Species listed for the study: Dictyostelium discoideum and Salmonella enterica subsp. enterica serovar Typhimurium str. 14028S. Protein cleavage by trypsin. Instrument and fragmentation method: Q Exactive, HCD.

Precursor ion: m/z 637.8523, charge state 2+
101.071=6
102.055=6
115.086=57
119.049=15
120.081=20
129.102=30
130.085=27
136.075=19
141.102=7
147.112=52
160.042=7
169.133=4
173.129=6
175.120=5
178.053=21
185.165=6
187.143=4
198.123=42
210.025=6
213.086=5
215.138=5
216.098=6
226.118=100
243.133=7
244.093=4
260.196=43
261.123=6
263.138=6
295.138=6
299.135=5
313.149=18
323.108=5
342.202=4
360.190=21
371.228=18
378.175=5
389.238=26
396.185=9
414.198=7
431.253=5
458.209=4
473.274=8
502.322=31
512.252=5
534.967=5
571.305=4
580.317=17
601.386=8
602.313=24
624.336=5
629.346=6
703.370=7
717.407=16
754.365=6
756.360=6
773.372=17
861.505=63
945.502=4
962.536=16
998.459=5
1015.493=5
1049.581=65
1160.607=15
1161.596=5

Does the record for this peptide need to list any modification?
Modifications to report: none.

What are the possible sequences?
#1 PQSTPYVLEIK 99%

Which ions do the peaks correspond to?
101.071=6 [imm Q]
102.055=6 [imm E]
115.086=57 [none]
119.049=15 [none]
120.081=20 [none]
129.102=30 [y1-H2O]
130.085=27 [y1-NH3]
136.075=19 [imm Y]
141.102=7 [none]
147.112=52 [y1]
160.042=7 [none]
169.133=4 [none]
173.129=6 [none]
175.120=5 [none]
178.053=21 [none]
185.165=6 [none]
187.143=4 [none]
198.123=42 [a2]
210.025=6 [none]
213.086=5 [none]
215.138=5 [int. LE-CO]
216.098=6 [int. QS]
226.118=100 [b2]
243.133=7 [int. LE]
244.093=4 [none]
260.196=43 [y2]
261.123=6 [int. PY]
263.138=6 [int. YV]
295.138=6 [b3-H2O]
299.135=5 [none]
313.149=18 [b3]
323.108=5 [none]
342.202=4 [int. VLE]
360.190=21 [int. PYV]
371.228=18 [y3-H2O]
378.175=5 [none]
389.238=26 [y3]
396.185=9 [b4-H2O]
414.198=7 [b4]
431.253=5 [y7^2]
458.209=4 [none]
473.274=8 [int. PYVL]
502.322=31 [y4]
512.252=5 [none]
534.967=5 [none]
571.305=4 [none]
580.317=17 [y10-H2O^2]
601.386=8 [y5]
602.313=24 [int. PYVLE]
624.336=5 [none]
629.346=6 [none]
703.370=7 [none]
717.407=16 [none]
754.365=6 [none]
756.360=6 [b7-NH3]
773.372=17 [none]
861.505=63 [y7]
945.502=4 [none]
962.536=16 [none]
998.459=5 [none]
1015.493=5 [none]
1049.581=65 [y9]
1160.607=15 [y10-NH3]
1161.596=5 [none]